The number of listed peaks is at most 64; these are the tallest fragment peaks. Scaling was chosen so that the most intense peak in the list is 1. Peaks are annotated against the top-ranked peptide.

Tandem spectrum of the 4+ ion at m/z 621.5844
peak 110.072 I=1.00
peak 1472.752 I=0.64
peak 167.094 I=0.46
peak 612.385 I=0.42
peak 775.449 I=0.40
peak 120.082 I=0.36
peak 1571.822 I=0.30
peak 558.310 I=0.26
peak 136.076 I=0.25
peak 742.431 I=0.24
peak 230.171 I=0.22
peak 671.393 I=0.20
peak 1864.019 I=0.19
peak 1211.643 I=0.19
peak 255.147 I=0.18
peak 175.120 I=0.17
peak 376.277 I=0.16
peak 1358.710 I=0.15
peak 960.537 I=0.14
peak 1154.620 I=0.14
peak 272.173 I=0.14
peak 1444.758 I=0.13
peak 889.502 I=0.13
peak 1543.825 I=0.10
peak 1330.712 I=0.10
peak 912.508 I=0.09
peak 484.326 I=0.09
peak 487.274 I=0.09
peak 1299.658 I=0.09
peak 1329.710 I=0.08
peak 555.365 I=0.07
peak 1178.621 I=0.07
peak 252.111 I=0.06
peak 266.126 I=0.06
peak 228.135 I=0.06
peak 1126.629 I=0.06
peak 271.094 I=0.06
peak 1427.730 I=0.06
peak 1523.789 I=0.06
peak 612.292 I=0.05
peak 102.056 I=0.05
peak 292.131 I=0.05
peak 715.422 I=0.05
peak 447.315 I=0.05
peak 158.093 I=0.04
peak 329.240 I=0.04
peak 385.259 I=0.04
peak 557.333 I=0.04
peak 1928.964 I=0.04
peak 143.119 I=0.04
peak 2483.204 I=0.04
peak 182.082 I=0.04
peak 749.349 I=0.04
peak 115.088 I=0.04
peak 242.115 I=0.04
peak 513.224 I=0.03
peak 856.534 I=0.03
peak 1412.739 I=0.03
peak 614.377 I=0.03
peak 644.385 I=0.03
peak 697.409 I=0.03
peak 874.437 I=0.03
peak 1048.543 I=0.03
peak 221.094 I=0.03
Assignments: 175.120 y(1) +R | 272.173 y(2) +P | 385.259 y(3) +I | 484.326 y(4) +V | 555.365 y(5) +A | 612.385 y(6) +G | 775.449 y(7) +Y | 912.508 y(8) +H | 1329.710 y(12) | 1523.789 y(13) +H(cam) | 487.274 b(3) +(tmt)-EGA | 558.310 b(4) +A | 671.393 b(5) +L | 742.431 b(6) +A | 889.502 b(7) +F | 960.537 b(8) +A | 1154.620 b(9) +H(cam) | 1211.643 b(10) +G | 1358.710 b(11) +F | 1472.752 b(12) +N | 1571.822 b(13) +V | 1928.964 b(16) +HYG | 158.093 y(1)-17 | 255.147 y(2)-17 | 1126.629 a(9) | 1330.712 a(11) | 1444.758 a(12) | 1543.825 a(13) | 221.094 int YG | 228.135 int GAV | 252.111 int H(cam)G | 266.126 int AH(cam) | 292.131 int YGA | 513.224 int H(cam)GFN | 102.056 immonium E | 110.072 immonium H | 120.082 immonium F | 136.076 immonium Y | 230.171 whole tag
Best candidate: (tmt)-EGAALAFAH(cam)GFNVHYGAVIPR
Confidence in the match: 90%
Other possibilities: none close
Mods: a TMT 6/10/11-plex tag on the N-terminus and carbamidomethylation on H9; Formula: C112[13C]4H172N31[15N]O29; Calculated monoisotopic mass: 2482.3073 Da; Mass error: +0.5 ppm; Intensity explained: 80%; Bond coverage: 18 of 20; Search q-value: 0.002; Precursor neutral mass: 2482.308 Da; Residues whose order the peaks leave open: E1-A3

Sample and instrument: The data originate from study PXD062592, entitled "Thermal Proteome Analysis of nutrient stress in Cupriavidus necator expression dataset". Material from Cupriavidus necator H16 was analysed. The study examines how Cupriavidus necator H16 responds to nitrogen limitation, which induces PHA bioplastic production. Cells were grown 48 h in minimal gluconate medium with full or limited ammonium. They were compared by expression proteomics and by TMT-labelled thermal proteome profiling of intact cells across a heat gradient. Experimental condition: strain: H16; material: cells. Digest: trypsin. Mass spectrometer used: Q Exactive. Fragment peaks have been charge-reduced to 1+ wherever their charge could be determined.